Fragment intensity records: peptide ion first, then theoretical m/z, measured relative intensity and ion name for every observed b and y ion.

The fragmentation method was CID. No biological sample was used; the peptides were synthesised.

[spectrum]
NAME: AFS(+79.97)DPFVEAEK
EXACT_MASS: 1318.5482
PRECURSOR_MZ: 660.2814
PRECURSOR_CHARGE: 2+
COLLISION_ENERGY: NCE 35
m/z	Intensity	Annotation
219.113	17	b(2)
276.155	5	y(2)
288.155	8	y(5)++
347.193	18	y(3)
361.690	2	y(6)++
386.111	11	b(3)
410.216	11	y(7)++
467.729	4	y(8)++
476.235	47	y(4)
501.138	29	b(4)
575.304	23	y(5)
598.191	5	b(5)
624.763	19	y(10)++
722.372	6	y(6)
745.259	6	b(6)
819.425	100	y(7)
844.328	11	b(7)
934.452	20	y(8)
973.370	8	b(8)
1044.407	2	b(9)
1101.450	34	y(9)
1173.450	6	b(10)

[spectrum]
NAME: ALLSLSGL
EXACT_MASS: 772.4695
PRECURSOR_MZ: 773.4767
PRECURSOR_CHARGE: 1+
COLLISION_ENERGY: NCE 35
m/z	Intensity	Annotation
276.155	17	y(3)
385.245	16	b(4)
389.239	18	y(4)
476.271	23	y(5)
498.329	45	b(5)
585.361	100	b(6)
589.356	24	y(6)
642.382	43	b(7)

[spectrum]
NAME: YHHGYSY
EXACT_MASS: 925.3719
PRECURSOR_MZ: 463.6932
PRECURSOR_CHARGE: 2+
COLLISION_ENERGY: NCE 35
m/z	Intensity	Annotation
182.081	63	y(1)
269.113	74	y(2)
301.130	22	b(2)
329.640	9	b(5)++
373.156	100	b(6)++
382.162	12	y(6)++
432.177	11	y(3)
438.188	14	b(3)
489.198	2	y(4)
495.210	8	b(4)
626.257	18	y(5)
658.273	87	b(5)
745.305	41	b(6)
763.316	13	y(6)

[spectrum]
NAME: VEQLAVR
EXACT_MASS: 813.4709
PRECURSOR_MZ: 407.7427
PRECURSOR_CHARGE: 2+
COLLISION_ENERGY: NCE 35
m/z	Intensity	Annotation
175.119	9	y(1)
229.118	52	b(2)
229.658	5	y(4)++
274.187	11	y(2)
293.687	12	y(5)++
345.224	24	y(3)
357.177	19	b(3)
358.208	7	y(6)++
458.309	32	y(4)
470.261	10	b(4)
541.298	6	b(5)
586.367	100	y(5)
640.366	6	b(6)
715.410	6	y(6)

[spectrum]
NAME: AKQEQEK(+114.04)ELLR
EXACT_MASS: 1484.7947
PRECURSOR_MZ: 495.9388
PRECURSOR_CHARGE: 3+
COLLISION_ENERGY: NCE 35
m/z	Intensity	Annotation
175.119	15	y(1)
200.139	17	b(2)
201.147	2	y(3)++
288.203	29	y(2)
293.153	2	b(5)++
328.198	9	b(3)
357.674	9	b(6)++
386.737	37	y(5)++
401.287	58	y(3)
451.259	19	y(6)++
457.241	20	b(4)
478.743	33	b(7)++
515.288	8	y(7)++
530.330	100	y(4)
543.265	10	b(8)++
579.809	5	y(8)++
585.299	17	b(5)
599.807	12	b(9)++
643.839	32	y(9)++
656.349	16	b(10)++
707.886	6	y(10)++
714.342	18	b(6)
772.468	14	y(5)
901.510	4	y(6)

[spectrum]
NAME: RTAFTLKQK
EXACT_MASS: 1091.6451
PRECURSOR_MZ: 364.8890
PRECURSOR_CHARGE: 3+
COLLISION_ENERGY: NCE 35
m/z	Intensity	Annotation
129.582	31	b(2)++
147.113	11	y(1)
258.156	14	b(2)
275.171	11	y(2)
289.158	17	b(5)++
309.203	14	y(5)++
329.193	31	b(3)
345.700	100	b(6)++
382.737	6	y(6)++
403.266	17	y(3)
418.255	3	y(7)++
473.777	28	b(8)++
476.262	31	b(4)
516.350	19	y(4)
577.309	11	b(5)
617.398	8	y(5)
690.393	8	b(6)
818.488	3	b(7)

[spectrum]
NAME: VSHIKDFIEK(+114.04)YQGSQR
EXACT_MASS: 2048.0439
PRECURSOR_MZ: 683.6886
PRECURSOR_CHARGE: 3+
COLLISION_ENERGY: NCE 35
m/z	Intensity	Annotation
288.148	5	y(5)++
303.178	3	y(2)
324.167	11	b(3)
340.690	1	b(6)++
369.680	3	y(6)++
390.210	9	y(3)
414.224	2	b(7)++
437.251	16	b(4)
447.231	62	y(4)
470.766	8	b(8)++
490.749	22	y(7)++
535.287	8	b(9)++
555.270	13	y(8)++
565.346	6	b(5)
575.290	53	y(5)
611.812	9	y(9)++
656.356	46	b(10)++
738.353	100	y(6)
742.860	11	y(11)++
801.917	45	b(12)++
806.908	34	y(12)++
827.441	7	b(7)
830.428	11	b(13)++
863.450	9	y(13)++
873.944	8	b(14)++
931.979	8	y(14)++
937.973	4	b(15)++
940.525	21	b(8)
975.495	4	y(15)++
980.491	14	y(7)
1069.568	16	b(9)
1109.533	7	y(8)

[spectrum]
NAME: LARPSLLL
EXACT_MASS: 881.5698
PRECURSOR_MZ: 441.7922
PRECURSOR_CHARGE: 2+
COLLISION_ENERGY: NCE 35
m/z	Intensity	Annotation
132.102	8	y(1)
185.128	1	b(2)
245.186	12	y(2)
319.703	2	b(6)++
341.230	14	b(3)
376.245	100	b(7)++
525.314	1	b(5)
542.355	12	y(5)
638.398	29	b(6)
698.456	3	y(6)
751.482	63	b(7)

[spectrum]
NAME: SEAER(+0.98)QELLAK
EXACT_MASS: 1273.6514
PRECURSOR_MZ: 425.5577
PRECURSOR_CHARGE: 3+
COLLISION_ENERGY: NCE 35
m/z	Intensity	Annotation
217.082	11	b(2)
444.318	1	y(4)
494.277	6	y(8)++
529.796	100	y(9)++
594.317	3	y(10)++

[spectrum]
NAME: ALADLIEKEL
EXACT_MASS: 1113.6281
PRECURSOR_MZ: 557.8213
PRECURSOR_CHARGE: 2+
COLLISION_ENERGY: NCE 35
m/z	Intensity	Annotation
185.128	10	b(2)
256.166	5	b(3)
261.145	7	y(2)
371.193	12	b(4)
389.239	17	y(3)
427.753	13	b(8)++
465.761	6	y(8)++
484.277	23	b(5)
492.274	100	b(9)++
518.282	28	y(4)
522.303	3	y(9)++
597.361	24	b(6)
631.366	26	y(5)
726.403	23	b(7)
744.450	7	y(6)
854.498	37	b(8)
859.477	14	y(7)
930.514	20	y(8)
983.541	86	b(9)

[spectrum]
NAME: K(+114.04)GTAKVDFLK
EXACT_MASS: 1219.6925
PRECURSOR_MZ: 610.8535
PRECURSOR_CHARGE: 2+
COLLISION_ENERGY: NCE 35
m/z	Intensity	Annotation
260.197	17	y(2)
300.167	24	b(2)
350.211	2	b(6)++
401.214	11	b(3)
407.265	80	y(3)
410.750	2	y(7)++
461.274	3	y(8)++
472.251	24	b(4)
481.259	13	b(8)++
489.785	13	y(9)++
522.292	29	y(4)
537.801	25	b(9)++
600.346	8	b(5)
621.361	20	y(5)
699.415	22	b(6)
749.456	23	y(6)
814.442	100	b(7)
820.493	24	y(7)
921.540	45	y(8)
961.510	33	b(8)
978.562	18	y(9)
1074.594	87	b(9)